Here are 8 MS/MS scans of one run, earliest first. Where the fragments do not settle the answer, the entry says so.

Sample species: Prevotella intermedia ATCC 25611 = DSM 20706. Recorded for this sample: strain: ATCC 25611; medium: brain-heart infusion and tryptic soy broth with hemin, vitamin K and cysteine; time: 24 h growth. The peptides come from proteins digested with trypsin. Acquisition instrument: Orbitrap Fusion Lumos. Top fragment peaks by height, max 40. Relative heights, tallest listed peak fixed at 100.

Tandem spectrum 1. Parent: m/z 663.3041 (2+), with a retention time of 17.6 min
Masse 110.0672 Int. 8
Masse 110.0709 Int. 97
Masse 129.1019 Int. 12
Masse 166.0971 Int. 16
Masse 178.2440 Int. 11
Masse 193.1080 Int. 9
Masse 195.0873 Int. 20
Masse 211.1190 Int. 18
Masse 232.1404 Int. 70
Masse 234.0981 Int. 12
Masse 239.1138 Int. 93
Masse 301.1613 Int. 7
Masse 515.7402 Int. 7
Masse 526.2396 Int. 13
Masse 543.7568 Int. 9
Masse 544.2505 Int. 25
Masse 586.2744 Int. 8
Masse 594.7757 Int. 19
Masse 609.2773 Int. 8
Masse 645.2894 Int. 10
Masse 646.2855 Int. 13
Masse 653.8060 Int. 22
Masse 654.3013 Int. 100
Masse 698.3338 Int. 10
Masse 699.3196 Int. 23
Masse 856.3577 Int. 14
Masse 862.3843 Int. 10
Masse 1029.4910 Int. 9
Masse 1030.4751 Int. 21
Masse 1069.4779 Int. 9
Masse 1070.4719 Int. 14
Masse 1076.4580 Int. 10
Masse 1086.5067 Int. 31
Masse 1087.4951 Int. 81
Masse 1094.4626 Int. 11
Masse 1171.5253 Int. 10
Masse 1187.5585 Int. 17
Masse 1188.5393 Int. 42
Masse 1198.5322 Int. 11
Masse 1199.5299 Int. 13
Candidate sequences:
- HTGPAYHTNN(deam)GR | confident
Mods: deamidation on N10; Theoretical neutral mass: 1324.5909 Da; Precursor error: +2.1 ppm
Peak labels: 110.0709 immonium H; 211.1190 a2; 232.1404 y2; 239.1138 b2; 515.7402 y9^2; 544.2505 y10^2; 594.7757 y11^2; 609.2773 b6-18; 654.3013 precursor-18^2; 699.3196 y6; 862.3843 y7; 1030.4751 y9; 1069.4779 y10-18; 1070.4719 y10-17; 1076.4580 b10-18; 1087.4951 y10; 1094.4626 b10; 1171.5253 y11-17; 1188.5393 y11

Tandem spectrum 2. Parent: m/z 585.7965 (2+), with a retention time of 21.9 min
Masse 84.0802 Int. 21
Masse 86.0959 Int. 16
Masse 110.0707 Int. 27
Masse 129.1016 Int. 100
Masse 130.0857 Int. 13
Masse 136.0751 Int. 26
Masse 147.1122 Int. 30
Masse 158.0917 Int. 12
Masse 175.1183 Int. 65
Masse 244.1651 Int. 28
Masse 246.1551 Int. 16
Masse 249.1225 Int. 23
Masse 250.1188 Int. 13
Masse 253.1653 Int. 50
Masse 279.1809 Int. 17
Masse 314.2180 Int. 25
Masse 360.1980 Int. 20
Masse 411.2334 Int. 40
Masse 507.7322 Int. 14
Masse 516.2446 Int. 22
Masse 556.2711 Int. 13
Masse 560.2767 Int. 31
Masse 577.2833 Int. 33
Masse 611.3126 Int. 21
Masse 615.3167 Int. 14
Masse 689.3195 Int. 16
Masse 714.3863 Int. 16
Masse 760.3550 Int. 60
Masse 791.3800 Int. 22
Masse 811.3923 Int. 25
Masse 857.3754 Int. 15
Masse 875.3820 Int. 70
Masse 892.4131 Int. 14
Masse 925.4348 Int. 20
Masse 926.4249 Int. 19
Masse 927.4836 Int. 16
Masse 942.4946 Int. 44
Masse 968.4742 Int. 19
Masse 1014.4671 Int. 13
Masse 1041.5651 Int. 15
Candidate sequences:
- (+26)-LRDAEAENAR | probable
Mods: an acetaldehyde adduct on the N-terminus; Theoretical neutral mass: 1169.5789 Da; Precursor error: -0.4 ppm
Peak labels: 86.0959 immonium L/I; 158.0917 y1-17; 175.1183 y1; 246.1551 y2; 279.1809 b2-17; 360.1980 y3; 411.2334 b3; 507.7322 y9-17^2; 516.2446 y9^2; 560.2767 y5; 577.2833 precursor-17^2; 611.3126 b5; 689.3195 y6; 760.3550 y7; 811.3923 b7; 857.3754 y8-18; 875.3820 y8; 925.4348 b8

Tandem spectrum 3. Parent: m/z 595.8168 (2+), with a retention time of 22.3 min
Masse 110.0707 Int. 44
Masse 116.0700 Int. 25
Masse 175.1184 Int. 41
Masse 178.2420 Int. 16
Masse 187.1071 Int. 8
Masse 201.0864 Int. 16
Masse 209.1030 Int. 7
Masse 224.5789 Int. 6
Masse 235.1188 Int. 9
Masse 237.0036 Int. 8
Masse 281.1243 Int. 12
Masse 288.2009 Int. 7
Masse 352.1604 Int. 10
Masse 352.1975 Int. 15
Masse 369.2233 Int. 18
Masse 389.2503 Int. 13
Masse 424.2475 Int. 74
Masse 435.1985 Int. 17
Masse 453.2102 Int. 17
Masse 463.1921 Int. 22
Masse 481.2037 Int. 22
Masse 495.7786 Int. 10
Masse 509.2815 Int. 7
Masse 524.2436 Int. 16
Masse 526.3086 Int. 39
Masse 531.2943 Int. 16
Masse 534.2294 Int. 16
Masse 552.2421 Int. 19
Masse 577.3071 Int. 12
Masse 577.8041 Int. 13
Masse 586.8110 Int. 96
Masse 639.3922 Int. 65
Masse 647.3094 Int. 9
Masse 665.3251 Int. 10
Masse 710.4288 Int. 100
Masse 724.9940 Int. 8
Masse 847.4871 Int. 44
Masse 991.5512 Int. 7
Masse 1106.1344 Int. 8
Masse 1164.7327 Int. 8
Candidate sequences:
- EAE(me)HALHTLR | probable
Mods: methylation on E3; Theoretical neutral mass: 1189.6204 Da; Precursor error: -1.1 ppm
Peak labels: 110.0707 immonium H; 175.1184 y1; 201.0864 b2; 209.1030 internal HA; 281.1243 internal E(me)H; 288.2009 y2; 352.1604 internal AE(me)H; 352.1975 internal LHT; 389.2503 y3; 424.2475 y7^2; 453.2102 a4; 463.1921 b4-18; 481.2037 b4; 495.7786 y8^2; 509.2815 y4-17; 524.2436 a5; 526.3086 y4; 531.2943 y9^2; 534.2294 b5-18; 552.2421 b5; 586.8110 precursor-18^2; 639.3922 y5; 647.3094 b6-18; 665.3251 b6; 710.4288 y6; 847.4871 y7

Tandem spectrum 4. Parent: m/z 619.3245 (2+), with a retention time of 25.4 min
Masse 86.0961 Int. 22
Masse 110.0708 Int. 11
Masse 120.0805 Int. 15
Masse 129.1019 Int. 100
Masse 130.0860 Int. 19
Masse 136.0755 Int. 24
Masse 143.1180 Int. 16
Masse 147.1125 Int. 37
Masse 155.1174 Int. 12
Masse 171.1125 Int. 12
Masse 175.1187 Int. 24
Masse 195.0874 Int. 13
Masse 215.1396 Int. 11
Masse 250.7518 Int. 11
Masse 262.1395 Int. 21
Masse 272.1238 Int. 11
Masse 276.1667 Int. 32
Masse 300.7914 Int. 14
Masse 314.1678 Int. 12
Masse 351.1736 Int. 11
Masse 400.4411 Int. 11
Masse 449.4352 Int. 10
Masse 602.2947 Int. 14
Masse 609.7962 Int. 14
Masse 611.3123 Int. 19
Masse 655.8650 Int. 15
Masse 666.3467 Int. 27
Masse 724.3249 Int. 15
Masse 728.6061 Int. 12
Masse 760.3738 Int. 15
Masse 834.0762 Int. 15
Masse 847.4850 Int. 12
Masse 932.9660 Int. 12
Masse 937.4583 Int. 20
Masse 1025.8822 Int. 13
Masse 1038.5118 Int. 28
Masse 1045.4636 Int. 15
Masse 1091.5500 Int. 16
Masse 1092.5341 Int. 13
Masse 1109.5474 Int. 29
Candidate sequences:
- KATE(me)QGISFDK | probable
Mods: methylation on E4; Theoretical neutral mass: 1236.6350 Da; Precursor error: -0.5 ppm
Peak labels: 86.0961 immonium L/I; 120.0805 immonium F; 129.1019 y1-18; 130.0860 y1-17; 147.1125 y1; 262.1395 y2; 611.3123 b6-18; 666.3467 y6; 937.4583 y8; 1038.5118 y9; 1109.5474 y10

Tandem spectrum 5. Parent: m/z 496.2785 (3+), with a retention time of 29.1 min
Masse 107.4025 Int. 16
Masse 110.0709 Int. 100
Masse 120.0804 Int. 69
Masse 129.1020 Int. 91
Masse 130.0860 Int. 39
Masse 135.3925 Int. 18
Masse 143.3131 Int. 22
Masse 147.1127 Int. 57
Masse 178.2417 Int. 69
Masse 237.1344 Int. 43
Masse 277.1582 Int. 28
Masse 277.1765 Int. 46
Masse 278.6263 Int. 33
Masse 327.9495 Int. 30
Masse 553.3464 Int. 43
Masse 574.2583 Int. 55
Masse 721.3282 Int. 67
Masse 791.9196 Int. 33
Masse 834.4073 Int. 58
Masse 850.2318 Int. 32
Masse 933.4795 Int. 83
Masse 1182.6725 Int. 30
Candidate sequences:
- RNESSFLVHVVAK picked at isotope +1 | probable
Mods: none; Theoretical neutral mass: 1484.8100 Da
Peak labels: 110.0709 immonium H; 120.0804 immonium F; 129.1020 y1-18; 130.0860 y1-17; 147.1127 y1; 237.1344 internal VH; 277.1765 y5^2; 278.6263 b5-18^2; 553.3464 y5; 574.2583 b5; 721.3282 b6; 834.4073 b7; 933.4795 b8

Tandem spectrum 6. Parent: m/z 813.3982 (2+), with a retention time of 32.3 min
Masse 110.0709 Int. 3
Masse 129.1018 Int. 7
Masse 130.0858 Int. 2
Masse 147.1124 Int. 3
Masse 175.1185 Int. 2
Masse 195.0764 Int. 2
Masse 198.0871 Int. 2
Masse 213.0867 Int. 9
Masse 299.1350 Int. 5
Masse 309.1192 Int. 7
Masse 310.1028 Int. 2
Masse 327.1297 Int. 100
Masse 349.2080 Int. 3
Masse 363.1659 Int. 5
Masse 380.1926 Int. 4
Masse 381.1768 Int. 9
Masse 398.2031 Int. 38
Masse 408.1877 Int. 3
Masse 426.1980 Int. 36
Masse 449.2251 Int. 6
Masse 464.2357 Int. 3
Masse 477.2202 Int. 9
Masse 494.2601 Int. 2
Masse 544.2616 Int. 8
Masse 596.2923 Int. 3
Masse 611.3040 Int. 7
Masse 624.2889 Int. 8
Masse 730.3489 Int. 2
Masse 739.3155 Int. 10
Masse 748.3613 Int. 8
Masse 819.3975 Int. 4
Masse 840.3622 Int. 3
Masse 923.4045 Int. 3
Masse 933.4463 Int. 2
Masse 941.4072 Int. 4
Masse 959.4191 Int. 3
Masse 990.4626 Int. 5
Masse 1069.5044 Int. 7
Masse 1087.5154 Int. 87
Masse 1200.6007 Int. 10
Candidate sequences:
- (+26)-EGNVIPGNAHFDTTK | probable
Mods: an acetaldehyde adduct on the N-terminus; Theoretical neutral mass: 1624.7845 Da; Precursor error: -1.7 ppm
Peak labels: 110.0709 immonium H; 129.1018 y1-18; 130.0858 y1-17; 147.1124 y1; 195.0764 b2-18; 213.0867 b2; 299.1350 a3; 309.1192 b3-18; 310.1028 b3-17; 327.1297 b3; 349.2080 y3; 398.2031 a4; 408.1877 b4-18; 426.1980 b4; 464.2357 y4; 477.2202 internal PGNAH; 544.2616 y10^2; 611.3040 y5; 624.2889 internal PGNAHF; 730.3489 y6-18; 748.3613 y6; 819.3975 y7; 933.4463 y8; 990.4626 y9; 1069.5044 y10-18; 1087.5154 y10; 1200.6007 y11

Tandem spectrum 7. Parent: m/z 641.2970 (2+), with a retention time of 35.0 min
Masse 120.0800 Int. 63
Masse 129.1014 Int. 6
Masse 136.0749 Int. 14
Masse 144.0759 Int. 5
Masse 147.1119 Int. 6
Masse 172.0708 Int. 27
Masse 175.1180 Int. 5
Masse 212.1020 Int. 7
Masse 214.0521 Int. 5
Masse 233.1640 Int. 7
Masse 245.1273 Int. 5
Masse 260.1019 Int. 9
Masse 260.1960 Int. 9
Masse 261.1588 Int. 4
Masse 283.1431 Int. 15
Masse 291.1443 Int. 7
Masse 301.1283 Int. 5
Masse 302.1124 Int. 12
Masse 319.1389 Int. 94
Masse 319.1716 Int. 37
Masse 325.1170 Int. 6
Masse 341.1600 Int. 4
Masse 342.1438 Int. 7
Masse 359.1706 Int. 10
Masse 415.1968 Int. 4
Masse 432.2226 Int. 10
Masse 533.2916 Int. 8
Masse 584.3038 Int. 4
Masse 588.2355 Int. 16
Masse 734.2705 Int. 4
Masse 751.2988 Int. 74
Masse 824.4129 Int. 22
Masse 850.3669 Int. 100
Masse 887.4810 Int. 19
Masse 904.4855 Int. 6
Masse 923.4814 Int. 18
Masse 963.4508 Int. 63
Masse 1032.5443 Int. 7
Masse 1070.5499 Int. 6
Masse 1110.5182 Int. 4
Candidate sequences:
- NGFIVYN(-nh3)GDGSR | likely
Peak labels: 120.0800 immonium F; 136.0749 immonium Y; 144.0759 a2; 172.0708 b2; 175.1180 y1; 233.1640 internal FI-28; 261.1588 internal FI; 291.1443 a3; 301.1283 b3-18; 302.1124 b3-17; 319.1389 b3; 319.1716 y3; 415.1968 b4-17; 432.2226 b4; 588.2355 y6; 734.2705 y7-17; 751.2988 y7; 850.3669 y8; 963.4508 y9; 1110.5182 y10

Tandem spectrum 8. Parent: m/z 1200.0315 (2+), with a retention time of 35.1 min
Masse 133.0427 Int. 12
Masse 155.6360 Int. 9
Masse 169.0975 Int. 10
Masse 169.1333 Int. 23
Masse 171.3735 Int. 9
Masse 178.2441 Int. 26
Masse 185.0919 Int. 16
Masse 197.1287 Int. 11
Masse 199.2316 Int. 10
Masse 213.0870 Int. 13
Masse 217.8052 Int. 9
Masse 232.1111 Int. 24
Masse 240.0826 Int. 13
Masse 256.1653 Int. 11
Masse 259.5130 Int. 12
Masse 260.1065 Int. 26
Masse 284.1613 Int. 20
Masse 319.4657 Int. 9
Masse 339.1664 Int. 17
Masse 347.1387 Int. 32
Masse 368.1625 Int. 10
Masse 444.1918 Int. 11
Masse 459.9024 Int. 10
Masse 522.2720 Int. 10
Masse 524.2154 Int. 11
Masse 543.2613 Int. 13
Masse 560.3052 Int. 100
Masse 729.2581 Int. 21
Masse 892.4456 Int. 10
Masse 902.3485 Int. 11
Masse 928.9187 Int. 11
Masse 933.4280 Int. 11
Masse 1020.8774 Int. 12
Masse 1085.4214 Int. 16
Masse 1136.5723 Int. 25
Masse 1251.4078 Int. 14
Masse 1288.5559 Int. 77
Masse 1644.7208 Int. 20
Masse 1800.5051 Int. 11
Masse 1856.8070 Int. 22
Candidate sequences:
- C(cam)VSPVPDPSATPE(me)DEEDPQSTK | unlikely
- C(cam)VSPVPDPSATPED(me)EEDPQSTK | unlikely
Localization is not certain.
Peak labels, assuming the first: 133.0427 a1; 169.1333 internal PV-28; 185.0919 internal SP; 197.1287 internal PV; 213.0870 internal PD; 232.1111 a2; 260.1065 b2; 284.1613 internal VSP; 347.1387 b3; 444.1918 b4; 543.2613 b5; 560.3052 y5; 729.2581 internal PE(me)DEED; 1288.5559 y11; 1644.7208 y15; 1856.8070 y17